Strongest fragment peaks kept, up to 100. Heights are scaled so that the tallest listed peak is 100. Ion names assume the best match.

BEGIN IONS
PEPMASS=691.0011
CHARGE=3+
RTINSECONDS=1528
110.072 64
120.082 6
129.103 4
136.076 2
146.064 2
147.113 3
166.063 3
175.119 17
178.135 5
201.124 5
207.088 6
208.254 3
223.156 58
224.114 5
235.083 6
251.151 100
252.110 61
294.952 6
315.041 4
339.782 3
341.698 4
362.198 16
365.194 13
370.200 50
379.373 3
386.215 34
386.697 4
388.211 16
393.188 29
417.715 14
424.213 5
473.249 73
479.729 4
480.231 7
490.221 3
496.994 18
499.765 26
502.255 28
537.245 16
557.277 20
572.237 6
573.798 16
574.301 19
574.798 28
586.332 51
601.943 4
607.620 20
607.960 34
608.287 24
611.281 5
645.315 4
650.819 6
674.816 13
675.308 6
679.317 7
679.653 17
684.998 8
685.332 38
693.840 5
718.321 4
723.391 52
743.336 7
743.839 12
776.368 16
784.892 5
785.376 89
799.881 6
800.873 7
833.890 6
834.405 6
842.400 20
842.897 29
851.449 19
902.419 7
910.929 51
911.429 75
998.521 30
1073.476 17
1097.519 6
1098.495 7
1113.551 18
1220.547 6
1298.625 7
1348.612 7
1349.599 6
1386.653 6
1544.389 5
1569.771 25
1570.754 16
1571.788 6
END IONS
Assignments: 251.151 is b2, 785.376 is y14(2+), 911.429 is y16(2+) isotope, 473.249 is y4, 110.072 is imm H, 252.110 is internal HN, 223.156 is a2, 723.391 is y6, 910.929 is y16(2+), 586.332 is y5, 370.200 is b3-H2O, 685.332 is p-NH3(3+), 386.215 is y3, 998.521 is y8, 842.897 is y15(2+) isotope, 502.255 is b4, 499.765 is y8(2+), 557.277 is y9(2+), 842.400 is y15(2+), 607.620 is y16(3+), 851.449 is y7, 1113.551 is y9, 175.119 is y1, 1073.476 is b10, 388.211 is b3, 537.245 is b10(2+), 776.368 is y14-H2O(2+), 362.198 is y6(2+), 417.715 is y7-NH3(2+), 365.194 is internal LHN, 684.998 is p-H2O(3+), 1348.612 is b12, 902.419 is y16-NH3(2+), 1298.625 is y11, 743.336 is b13(2+), 572.237 is internal PSSGQN(deam), 120.082 is imm F, 1220.547 is b11, 799.881 is b14(2+), 833.890 is y15-NH3(2+), 224.114 is internal HN-CO, 201.124 is internal LS, 479.729 is b9(2+), 645.315 is y17(3+)
Call: HLHNPSSGQN(deam)FQHLSPNR (firm, 99%)
Modifications: deamidation on N10
Elemental formula: C88H131N31O28
Error: +1.7 ppm
Bonds covered: 13 of 17
Protein's organism: Homo sapiens

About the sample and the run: The biological source of the sample is Homo sapiens. The peptides come from proteins digested with trypsin. Precursor fragmentation: HCD.